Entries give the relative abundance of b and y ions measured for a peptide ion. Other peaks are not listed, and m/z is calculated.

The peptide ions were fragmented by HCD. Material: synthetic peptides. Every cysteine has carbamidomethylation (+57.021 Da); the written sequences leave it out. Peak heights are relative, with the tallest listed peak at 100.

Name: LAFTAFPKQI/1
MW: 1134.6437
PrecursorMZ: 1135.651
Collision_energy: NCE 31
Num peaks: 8
260.160 22 y2+
388.255 12 y3+
433.245 12 b4+
485.308 100 y4+
504.282 22 b5+
632.377 27 y5+
651.350 14 b6+
1004.556 15 b9+

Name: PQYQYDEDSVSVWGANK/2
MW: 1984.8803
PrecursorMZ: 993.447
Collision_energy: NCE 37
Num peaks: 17
147.113 6 y1+
226.119 100 b2+
261.156 22 y2+
332.193 9 y3+
389.182 10 b3+
389.214 24 y4+
517.241 11 b4+
575.294 35 y5+
674.362 7 y6+
680.304 5 b5+
761.394 14 y7+
795.331 3 b6+
947.495 4 y9+
1039.400 3 b8+
1062.521 1 y10+
1306.591 3 y12+
1469.654 1 y13+

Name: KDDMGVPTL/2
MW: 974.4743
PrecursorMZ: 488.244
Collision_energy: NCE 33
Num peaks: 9
132.102 36 y1+
233.150 28 y2+
244.129 15 b2+
330.202 57 y3+
359.156 11 b3+
490.197 9 b4+
547.218 17 b5+
646.286 100 b6+
844.387 9 b8+

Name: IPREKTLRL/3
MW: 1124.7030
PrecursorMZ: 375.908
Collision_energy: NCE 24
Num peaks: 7
251.671 1 y4++
312.695 1 b5++
401.287 2 y3+
458.290 3 y7++
497.811 3 b8++
502.335 3 y4+
506.817 100 y8++

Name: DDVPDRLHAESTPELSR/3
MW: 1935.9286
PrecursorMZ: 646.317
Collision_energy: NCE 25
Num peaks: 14
231.061 11 b2+
301.169 11 y5++
330.130 11 b3+
474.730 16 b8++
510.249 11 b9++
574.770 21 b10++
601.330 26 y5+
618.286 11 b11++
668.810 5 b12++
698.371 5 y12++
789.410 16 y7+
804.410 100 y14++
918.453 11 y8+
989.490 11 y9+

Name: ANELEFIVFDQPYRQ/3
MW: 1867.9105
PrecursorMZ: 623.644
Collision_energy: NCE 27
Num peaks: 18
147.076 19 y1+
186.087 10 b2+
282.150 16 y4++
303.178 8 y2+
315.130 12 b3+
428.214 7 b4+
466.241 7 y3+
477.227 8 y7++
526.762 5 y8++
557.257 6 b5+
563.294 100 y4+
691.352 22 y5+
704.325 23 b6+
806.379 36 y6+
817.409 22 b7+
916.477 9 b8+
953.448 34 y7+
1052.516 12 y8+

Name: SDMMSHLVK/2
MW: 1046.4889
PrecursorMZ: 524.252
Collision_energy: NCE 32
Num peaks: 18
147.113 60 y1+
203.066 67 b2+
246.181 31 y2+
334.107 47 b3+
357.702 6 y6++
359.265 24 y3+
423.222 52 y7++
465.147 3 b4+
480.736 22 y8++
496.324 28 y4+
552.179 2 b5+
583.356 100 y5+
689.238 18 b6+
714.397 93 y6+
802.322 28 b7+
845.437 71 y7+
901.391 18 b8+
960.464 13 y8+

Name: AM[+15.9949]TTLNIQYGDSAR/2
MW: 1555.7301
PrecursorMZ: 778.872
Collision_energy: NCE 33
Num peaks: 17
175.119 16 y1+
219.080 41 b2+
246.156 5 y2+
320.127 14 b3+
333.188 53 y3+
421.175 5 b4+
448.215 8 y4+
505.237 33 y5+
534.259 3 b5+
648.302 4 b6+
668.300 51 y6+
796.358 82 y7+
909.442 52 y8+
1023.485 100 y9+
1136.569 53 y10+
1237.617 34 y11+
1338.665 45 y12+

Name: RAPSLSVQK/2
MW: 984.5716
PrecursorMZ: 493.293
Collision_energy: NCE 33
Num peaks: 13
147.113 45 y1+
275.171 23 y2+
306.677 9 b6++
374.240 7 y3+
379.724 2 y7++
412.230 14 b4+
461.272 7 y4+
525.314 36 b5+
612.346 100 b6+
711.415 89 b7+
758.441 7 y7+
829.478 2 y8+
839.473 43 b8+